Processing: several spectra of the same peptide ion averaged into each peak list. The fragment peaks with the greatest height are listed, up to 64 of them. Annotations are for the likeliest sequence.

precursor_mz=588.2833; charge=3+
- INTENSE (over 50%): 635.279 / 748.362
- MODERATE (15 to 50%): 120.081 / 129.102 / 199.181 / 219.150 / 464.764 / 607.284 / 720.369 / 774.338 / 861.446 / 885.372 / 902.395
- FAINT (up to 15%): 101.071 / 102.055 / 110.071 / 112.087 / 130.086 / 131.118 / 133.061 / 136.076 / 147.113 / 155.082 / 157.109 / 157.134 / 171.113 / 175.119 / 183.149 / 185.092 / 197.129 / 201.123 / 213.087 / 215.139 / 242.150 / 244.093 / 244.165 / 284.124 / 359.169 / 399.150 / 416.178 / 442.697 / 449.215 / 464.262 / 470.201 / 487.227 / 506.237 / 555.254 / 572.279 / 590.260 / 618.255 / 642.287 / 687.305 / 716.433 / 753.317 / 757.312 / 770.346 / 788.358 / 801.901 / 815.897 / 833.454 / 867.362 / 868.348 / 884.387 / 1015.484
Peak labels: {"y1": 133.061, "y4": 416.178, "y5": 572.279, "y6": 687.305, "y7": 774.338, "y8": 902.395, "y9": 1015.484, "b3": 449.215, "b4": 506.237, "b5": 635.279, "b6": 748.362, "b7": 861.446, "b14²⁺": 815.897, "y2-H2O": 244.093, "y4-NH3": 399.150, "y5-NH3": 555.254, "y7-NH3": 757.312, "y8-H2O": 884.387, "y8-NH3": 885.372, "y8-H2O²⁺": 442.697, "b5-NH3": 618.255, "a5": 607.284, "a6": 720.369, "a7": 833.454, "PG internal": 155.082, "IQ internal": 242.150, "PGE internal": 284.124, "SDR internal": 359.169, "QSDR internal": 487.227, "Imm-Q": 101.071, "Imm-E": 102.055, "Imm-R-NH3": 112.087, "Imm-Y": 136.076}
Matches:
* RYEGEIIQSDRPGEN, probability 99%
Modified residues: none; Elemental formula: C73H115N23O28; Share of listed intensity explained: 65%; Protein's organism: Escherichia coli

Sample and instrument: The sample originates from Escherichia coli. Ion dissociation was performed by HCD.